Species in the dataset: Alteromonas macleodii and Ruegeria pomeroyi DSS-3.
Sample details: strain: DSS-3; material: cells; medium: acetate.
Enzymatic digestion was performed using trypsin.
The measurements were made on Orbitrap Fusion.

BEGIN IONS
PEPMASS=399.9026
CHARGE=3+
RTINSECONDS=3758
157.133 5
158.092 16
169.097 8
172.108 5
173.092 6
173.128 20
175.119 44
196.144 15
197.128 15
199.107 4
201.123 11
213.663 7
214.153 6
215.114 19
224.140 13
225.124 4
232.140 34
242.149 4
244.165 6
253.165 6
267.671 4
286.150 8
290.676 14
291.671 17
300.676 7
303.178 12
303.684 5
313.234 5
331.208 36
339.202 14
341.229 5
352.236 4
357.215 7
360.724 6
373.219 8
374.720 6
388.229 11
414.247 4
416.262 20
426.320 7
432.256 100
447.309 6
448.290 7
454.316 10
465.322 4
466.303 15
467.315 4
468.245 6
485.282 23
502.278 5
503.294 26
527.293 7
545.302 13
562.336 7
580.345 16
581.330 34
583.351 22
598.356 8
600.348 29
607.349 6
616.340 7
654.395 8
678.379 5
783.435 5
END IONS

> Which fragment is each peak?
- y(1) +R, 175.119
- y(2) +G, 232.140
- y(3) +V, 331.208
- y(4) +T, 432.256
- y(5) +A, 503.294
- y(6) +P, 600.348
- y(6)(2+), 300.676
- y(10)(3+), 357.215
- b(2) +QL, 242.149
- b(5) +KLD, 598.356
- y(1)-NH3, 158.092
- y(2)-NH3, 215.114
- y(4)-H2O, 414.247
- y(5)-H2O, 485.282
- y(6)-H2O(2+), 291.671
- b(2)-H2O, 224.140
- b(2)-NH3, 225.124
- b(3)-H2O, 352.236
- b(4)-H2O, 465.322
- b(4)-NH3, 466.303
- b(5)-H2O, 580.345
- b(5)-NH3, 581.330
- b(5)-H2O(2+), 290.676
- b(6)-NH3, 678.379
- b(6)-H2O(2+), 339.202
- b(7)-H2O(2+), 374.720
- a(2), 214.153
- int PA, 169.097
- int AT, 173.092
- int TV-CO, 173.128
- int TV, 201.123

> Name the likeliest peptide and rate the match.
QLKLDPATVGR
Match confidence: 99%